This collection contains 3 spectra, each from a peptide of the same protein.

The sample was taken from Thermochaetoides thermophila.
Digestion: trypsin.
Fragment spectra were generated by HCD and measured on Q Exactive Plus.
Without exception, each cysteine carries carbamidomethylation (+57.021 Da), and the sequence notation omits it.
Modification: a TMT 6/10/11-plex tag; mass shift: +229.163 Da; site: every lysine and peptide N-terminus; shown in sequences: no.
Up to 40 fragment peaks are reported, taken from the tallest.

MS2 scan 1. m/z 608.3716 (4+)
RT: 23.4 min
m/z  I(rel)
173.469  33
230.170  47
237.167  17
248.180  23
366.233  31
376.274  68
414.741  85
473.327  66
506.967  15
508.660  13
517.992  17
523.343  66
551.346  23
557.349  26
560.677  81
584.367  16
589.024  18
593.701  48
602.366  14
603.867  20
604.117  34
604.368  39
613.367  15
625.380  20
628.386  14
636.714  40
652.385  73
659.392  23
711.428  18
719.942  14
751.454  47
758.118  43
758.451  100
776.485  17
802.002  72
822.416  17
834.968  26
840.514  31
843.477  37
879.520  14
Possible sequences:
  VIDRN(deam)GKPVIQVEFK [confident]
Fragment matches: 230.170 is intact tag, 376.274 is y1, 414.741 is b5++, 517.992 is b10+++, 523.343 is y2, 557.349 is b3, 560.677 is b11+++, 593.701 is b12+++, 603.867 is p-H2O++++, 604.117 is p-NH3++++, 604.368 is p-NH3++++ isotope, 613.367 is b7-NH3++, 625.380 is y12+++, 636.714 is b13+++, 652.385 is y3, 711.428 is b9-NH3++, 719.942 is b9++, 751.454 is y4, 776.485 is b10++, 802.002 is y10++, 840.514 is b11++, 879.520 is y5

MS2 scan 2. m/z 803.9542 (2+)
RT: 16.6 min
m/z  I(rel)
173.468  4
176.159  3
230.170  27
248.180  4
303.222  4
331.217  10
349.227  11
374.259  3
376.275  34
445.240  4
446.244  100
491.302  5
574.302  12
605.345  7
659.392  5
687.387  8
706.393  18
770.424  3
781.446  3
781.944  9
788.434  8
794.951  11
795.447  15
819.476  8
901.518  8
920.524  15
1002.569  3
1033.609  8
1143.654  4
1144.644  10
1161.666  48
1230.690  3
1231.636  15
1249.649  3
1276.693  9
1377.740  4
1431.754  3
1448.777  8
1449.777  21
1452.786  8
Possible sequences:
  TN(deam)QITITNDK [confident]
Fragment matches: 230.170 is intact tag, 303.222 is a1, 331.217 is b1, 376.275 is y1, 446.244 is b2, 491.302 is y2, 574.302 is b3, 605.345 is y3, 659.392 is a4, 687.387 is b4, 706.393 is y4, 770.424 is b5-H2O, 788.434 is b5, 794.951 is p-H2O++, 795.447 is p-NH3++, 819.476 is y5, 901.518 is b6, 920.524 is y6, 1002.569 is b7, 1033.609 is y7, 1143.654 is y8-H2O, 1144.644 is y8-NH3, 1161.666 is y8, 1231.636 is b9, 1276.693 is y9

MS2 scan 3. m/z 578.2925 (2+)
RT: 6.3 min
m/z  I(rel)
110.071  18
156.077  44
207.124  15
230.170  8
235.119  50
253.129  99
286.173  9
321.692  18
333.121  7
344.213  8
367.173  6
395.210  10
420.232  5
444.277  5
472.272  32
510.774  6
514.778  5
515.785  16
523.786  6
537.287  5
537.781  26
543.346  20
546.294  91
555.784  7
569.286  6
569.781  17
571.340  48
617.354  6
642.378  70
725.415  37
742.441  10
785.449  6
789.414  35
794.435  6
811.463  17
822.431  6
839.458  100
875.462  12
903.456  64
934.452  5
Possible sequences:
  NQVAM(ox)NPH [confident]
Fragment matches: 110.071 is imm(H), 156.077 is y1, 230.170 is intact tag, 235.119 is y2-H2O, 253.129 is y2, 333.121 is int AM(ox)N, 344.213 is b1, 367.173 is y3, 444.277 is a2, 472.272 is b2, 543.346 is a3, 546.294 is p-CH4SO++, 569.286 is p-H2O++, 569.781 is p-NH3++, 571.340 is b3, 642.378 is b4, 725.415 is b5-CH4SO, 789.414 is b5, 839.458 is b6-CH4SO, 875.462 is a6, 903.456 is b6

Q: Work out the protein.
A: Heat shock protein 70-like protein (CTHT_0007430, G0RYP6, Chaetomium thermophilum).

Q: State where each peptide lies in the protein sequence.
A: NQVAMNPH (55-62), VIDRNGKPVIQVEFK (92-106), TNQITITNDK (497-506).

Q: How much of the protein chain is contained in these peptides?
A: Out of 649 residues, 33; that is 5%.